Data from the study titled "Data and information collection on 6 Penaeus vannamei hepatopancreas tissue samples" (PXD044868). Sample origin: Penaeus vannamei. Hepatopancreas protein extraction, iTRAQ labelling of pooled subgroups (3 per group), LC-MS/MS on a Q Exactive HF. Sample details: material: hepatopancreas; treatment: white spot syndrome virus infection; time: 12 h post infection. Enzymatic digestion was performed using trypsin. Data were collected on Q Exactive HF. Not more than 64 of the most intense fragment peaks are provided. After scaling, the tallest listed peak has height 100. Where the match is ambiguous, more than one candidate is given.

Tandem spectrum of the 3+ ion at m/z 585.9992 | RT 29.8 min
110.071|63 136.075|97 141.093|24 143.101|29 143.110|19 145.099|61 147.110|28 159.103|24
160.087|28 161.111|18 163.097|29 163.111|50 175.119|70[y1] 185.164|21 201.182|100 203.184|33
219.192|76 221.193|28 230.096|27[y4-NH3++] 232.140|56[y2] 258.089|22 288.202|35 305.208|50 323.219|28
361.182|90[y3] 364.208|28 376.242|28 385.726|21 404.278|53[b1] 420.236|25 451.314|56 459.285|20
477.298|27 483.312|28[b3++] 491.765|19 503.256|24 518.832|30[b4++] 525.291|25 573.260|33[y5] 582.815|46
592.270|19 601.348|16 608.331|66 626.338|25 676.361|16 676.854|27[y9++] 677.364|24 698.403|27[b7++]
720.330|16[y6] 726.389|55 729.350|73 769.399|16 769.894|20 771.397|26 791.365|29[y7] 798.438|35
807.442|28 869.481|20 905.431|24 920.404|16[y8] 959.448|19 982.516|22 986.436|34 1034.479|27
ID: [iTRAQ8plex]-VK[iTRAQ8plex]EAFPDEGR
How sure: very high, 99%
Monoisotopic mass: 1754.9777 Da
Error: -1.1 ppm
Bonds covered: 8 of 9
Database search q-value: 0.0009
From protein: Putative 4-coumarate--CoA ligase 1 (C7M84_008621, A0A423T944)
Location: 33-42